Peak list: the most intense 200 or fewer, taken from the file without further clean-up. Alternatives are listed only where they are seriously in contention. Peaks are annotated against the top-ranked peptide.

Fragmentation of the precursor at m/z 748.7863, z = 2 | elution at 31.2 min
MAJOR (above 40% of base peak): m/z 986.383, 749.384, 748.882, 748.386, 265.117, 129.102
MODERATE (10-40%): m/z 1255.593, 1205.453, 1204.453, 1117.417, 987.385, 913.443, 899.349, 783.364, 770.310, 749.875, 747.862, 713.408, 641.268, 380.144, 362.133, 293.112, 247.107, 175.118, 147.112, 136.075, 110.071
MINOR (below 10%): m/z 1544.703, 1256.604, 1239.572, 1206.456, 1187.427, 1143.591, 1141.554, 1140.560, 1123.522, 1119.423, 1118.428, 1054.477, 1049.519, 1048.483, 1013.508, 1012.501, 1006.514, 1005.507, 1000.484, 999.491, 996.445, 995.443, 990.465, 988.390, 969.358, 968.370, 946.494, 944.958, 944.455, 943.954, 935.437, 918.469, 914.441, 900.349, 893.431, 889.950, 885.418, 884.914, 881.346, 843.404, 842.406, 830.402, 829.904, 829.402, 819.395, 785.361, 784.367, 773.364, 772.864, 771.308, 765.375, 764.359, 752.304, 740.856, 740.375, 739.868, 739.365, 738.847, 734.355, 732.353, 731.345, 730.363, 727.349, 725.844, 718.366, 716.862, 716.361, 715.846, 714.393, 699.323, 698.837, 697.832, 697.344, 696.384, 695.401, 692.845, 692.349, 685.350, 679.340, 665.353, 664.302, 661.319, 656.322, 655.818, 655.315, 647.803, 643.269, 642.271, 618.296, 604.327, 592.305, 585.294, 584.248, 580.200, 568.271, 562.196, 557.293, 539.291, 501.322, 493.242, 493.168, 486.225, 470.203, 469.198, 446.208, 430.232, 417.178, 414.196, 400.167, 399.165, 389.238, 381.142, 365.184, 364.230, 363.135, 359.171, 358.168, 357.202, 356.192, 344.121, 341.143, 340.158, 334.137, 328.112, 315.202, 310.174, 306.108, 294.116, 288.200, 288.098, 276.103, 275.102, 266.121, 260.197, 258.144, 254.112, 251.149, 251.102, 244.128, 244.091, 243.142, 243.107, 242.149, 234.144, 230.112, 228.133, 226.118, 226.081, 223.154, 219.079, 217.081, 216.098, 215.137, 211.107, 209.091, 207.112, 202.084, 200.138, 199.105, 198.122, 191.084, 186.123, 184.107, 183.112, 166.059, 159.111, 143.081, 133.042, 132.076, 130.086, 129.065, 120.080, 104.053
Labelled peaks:
imm M	104.053
y_1-H2O	129.102
y_1-NH3	130.086
imm C(cam)	133.042
imm Y	136.075
y_1	147.112
internal SM-CO	191.084
internal SE	217.081
internal SM	219.079
internal YS	251.102
a_2	265.117
a_2 iso1	266.121
b_2-H2O	275.102
b_2-H2O iso1	276.103
internal SMS-H2O	288.098
b_2	293.112
b_2 iso1	294.116
internal SMS	306.108
y_2	310.174
b_3-H2O	362.133
b_3-H2O iso1	363.135
b_3	380.144
y_3	470.203
b_4-H2O	493.168
b_5-H2O	580.200
y_4	584.248
y_5	641.268
y_5 iso1	642.271
y_5 iso2	643.269
y_6-H2O	752.304
y_6	770.310
y_6 iso1	771.308
y_7-H2O	881.346
y_7	899.349
y_7 iso1	900.349
y_8-H2O	968.370
y_8-NH3	969.358
y_8	986.383
y_8 iso1	987.385
y_8 iso2	988.390
y_9	1117.417
y_9 iso1	1118.428
y_9 iso2	1119.423
y_10-NH3	1187.427
y_10	1204.453
y_10 iso1	1205.453
y_10 iso2	1206.456
Best candidate: EYSMSEEGNC[Carbamidomethyl]YK (confidence 0.99)
Formula: C61H89N15O25S2
Calculated monoisotopic mass: 1495.5595 Da
Mass error: -1.0 ppm
Matched intensity: 37%
Cleavages seen: 10 of 11
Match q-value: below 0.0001
Precursor neutral mass: 1495.558 Da
Residues whose order the peaks leave open: E1-Y2

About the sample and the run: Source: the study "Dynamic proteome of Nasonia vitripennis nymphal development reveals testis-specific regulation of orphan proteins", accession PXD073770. Organism: Nasonia vitripennis. Protease for the digest: trypsin. Mass spectrometer: Q Exactive HF.